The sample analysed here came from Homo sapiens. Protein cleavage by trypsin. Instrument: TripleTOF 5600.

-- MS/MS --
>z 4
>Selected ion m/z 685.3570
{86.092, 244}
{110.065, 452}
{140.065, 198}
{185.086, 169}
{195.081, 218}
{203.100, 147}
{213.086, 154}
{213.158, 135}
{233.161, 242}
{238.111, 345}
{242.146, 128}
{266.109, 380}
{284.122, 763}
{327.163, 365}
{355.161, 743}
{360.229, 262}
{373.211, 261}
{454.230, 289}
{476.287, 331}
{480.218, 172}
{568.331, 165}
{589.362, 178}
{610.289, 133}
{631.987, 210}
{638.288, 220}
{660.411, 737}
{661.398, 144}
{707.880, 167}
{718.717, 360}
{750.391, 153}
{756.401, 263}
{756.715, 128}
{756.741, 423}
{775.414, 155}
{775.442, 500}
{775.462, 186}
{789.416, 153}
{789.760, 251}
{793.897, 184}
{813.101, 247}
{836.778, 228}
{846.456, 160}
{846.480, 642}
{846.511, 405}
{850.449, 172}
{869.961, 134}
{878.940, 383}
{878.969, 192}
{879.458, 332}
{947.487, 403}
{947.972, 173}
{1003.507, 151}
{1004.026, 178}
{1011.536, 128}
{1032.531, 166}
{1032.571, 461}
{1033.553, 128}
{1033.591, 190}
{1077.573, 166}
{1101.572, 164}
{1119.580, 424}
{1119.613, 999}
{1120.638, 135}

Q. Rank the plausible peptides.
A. ETAAVIFLHGLGDTGHSWADALSTIR (confidence 0.99)

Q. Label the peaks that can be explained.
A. 203.100 is a2, 213.086 is b2-H2O, 284.122 is b3-H2O, 355.161 is b4-H2O, 360.229 is internal VIF, 373.211 is internal ALST, 454.230 is b5-H2O, 476.287 is y4, 589.362 is y5, 631.987 is y18^3, 660.411 is y6, 756.401 is y21^3, 756.741 is y21^3 M+1, 775.442 is y7, 789.416 is y22^3, 793.897 is y15^2, 813.101 is y23^3, 836.778 is y24^3, 846.456 is y8, 878.940 is y17^2, 947.487 is y18^2, 1004.026 is y19^2, 1032.531 is y9, 1101.572 is y10-H2O, 1119.580 is y10

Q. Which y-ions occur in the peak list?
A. y4, y5, y6, y7, y8, y9, y10, y15, y17, y18, y19, y21, y22, y23 and y24.